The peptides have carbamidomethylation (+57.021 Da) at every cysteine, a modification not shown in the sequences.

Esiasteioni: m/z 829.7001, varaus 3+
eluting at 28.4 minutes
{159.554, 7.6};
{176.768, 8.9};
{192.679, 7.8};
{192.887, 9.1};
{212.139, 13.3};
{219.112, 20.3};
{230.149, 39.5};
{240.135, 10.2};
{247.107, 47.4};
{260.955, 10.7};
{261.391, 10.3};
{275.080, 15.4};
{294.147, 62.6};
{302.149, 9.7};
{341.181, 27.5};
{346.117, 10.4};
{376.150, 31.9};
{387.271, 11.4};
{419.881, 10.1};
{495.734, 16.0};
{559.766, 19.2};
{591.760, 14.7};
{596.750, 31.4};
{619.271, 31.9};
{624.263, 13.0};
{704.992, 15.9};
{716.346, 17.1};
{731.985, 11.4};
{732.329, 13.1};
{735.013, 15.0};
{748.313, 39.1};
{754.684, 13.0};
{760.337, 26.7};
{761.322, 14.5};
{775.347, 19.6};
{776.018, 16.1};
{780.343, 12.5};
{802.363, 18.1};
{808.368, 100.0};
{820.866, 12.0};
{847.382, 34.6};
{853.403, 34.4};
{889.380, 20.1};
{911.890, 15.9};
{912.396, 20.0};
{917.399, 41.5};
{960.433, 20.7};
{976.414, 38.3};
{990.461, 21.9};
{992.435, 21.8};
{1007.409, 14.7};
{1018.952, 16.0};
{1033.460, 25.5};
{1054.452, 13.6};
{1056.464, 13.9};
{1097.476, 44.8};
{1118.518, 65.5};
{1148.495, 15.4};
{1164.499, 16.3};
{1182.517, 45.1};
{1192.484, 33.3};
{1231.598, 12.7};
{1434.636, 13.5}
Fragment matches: 294.147 is y2, 780.343 is y6, 917.399 is y7, 1054.452 is y8, 1182.517 is y10, 591.760 is y10++, 820.866 is y14++, 992.435 is y17++, 1056.464 is y18++, 247.107 is b2, 376.150 is b3, 619.271 is b5, 748.313 is b6, 847.382 is b7, 1007.409 is b8, 1192.484 is b10, 596.750 is b10++, 911.890 is b16++, 976.414 is b17++, 1097.476 is b19++, 230.149 is y2-CH4SO, 716.346 is y6-CH4SO, 853.403 is y7-CH4SO, 990.461 is y8-CH4SO, 1118.518 is y10-CH4SO, 1164.499 is y10-H2O, 559.766 is y10-CH4SO++, 1231.598 is y11-CH4SO, 732.329 is y13-NH3++, 960.433 is y17-CH4SO++, 219.112 is a2, 808.368 is precursor-CH4SO+++, 275.080 is int CN, 346.117 is int CNA, 912.396 is b16++ 13C
Putative peptide: [+26.0157]-YGEKDEVCNAIGAHHDEIEM[+15.9949]K
How sure: 85%
Theoretical neutral mass: 2486.0842 Da
Share of listed intensity explained: 72%
Bonds covered: 15 of 20
Protein: Ribonuclease Y (rny, A5FNQ7)
Protein positions: 392-412
Organism: Flavobacterium johnsoniae
Observed mass: 2486.078 Da
Residues the ladder does not order: Y1-G2, N9-A10, G12-A13, I18-E19, M20-K21

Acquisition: The biological material was derived from Flavobacterium johnsoniae UW101. Recorded for this sample: strain: UW101; extract: SDS-PAGE gel bands, trypsin digest. Digestion protease: trypsin. The measurements were made on Orbitrap Fusion Lumos.